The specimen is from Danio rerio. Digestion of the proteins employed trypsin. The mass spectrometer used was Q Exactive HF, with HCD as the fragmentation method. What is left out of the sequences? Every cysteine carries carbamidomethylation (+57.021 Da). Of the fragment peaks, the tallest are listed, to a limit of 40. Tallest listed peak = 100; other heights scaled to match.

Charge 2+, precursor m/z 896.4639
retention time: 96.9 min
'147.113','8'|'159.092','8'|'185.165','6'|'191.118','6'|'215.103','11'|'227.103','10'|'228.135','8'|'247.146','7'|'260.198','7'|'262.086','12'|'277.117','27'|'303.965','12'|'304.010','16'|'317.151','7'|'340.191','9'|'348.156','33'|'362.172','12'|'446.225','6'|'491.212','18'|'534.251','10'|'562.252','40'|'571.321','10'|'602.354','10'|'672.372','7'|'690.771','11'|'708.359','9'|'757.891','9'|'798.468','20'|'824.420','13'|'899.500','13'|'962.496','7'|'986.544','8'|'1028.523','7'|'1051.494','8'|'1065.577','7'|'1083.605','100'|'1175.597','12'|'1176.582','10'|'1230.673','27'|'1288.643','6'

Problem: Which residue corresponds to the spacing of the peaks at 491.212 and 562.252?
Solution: Here the gap is 71.040, a match for alanine (A) with its residue mass of 71.037.

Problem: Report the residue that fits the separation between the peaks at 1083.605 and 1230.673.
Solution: With a residue mass of 147.068, phenylalanine (F) matches the gap of 147.068.

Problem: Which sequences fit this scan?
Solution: DVFEAFPSTPVNIDIK [99%]

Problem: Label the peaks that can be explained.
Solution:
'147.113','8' y1|'159.092','8' ?|'185.165','6' ?|'191.118','6' ?|'215.103','11' b2|'227.103','10' ?|'228.135','8' int. NI|'247.146','7' int. VF|'260.198','7' y2|'262.086','12' ?|'277.117','27' int. FE|'303.965','12' ?|'304.010','16' ?|'317.151','7' ?|'340.191','9' ?|'348.156','33' int. FEA|'362.172','12' b3|'446.225','6' ?|'491.212','18' b4|'534.251','10' ?|'562.252','40' b5|'571.321','10' ?|'602.354','10' y5|'672.372','7' ?|'690.771','11' ?|'708.359','9' ?|'757.891','9' ?|'798.468','20' y7|'824.420','13' ?|'899.500','13' ?|'962.496','7' ?|'986.544','8' y9|'1028.523','7' ?|'1051.494','8' ?|'1065.577','7' ?|'1083.605','100' y10|'1175.597','12' ?|'1176.582','10' ?|'1230.673','27' y11|'1288.643','6' ?

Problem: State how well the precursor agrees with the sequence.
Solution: By calculation the m/z is 896.4618, which means an error of +2.3 ppm.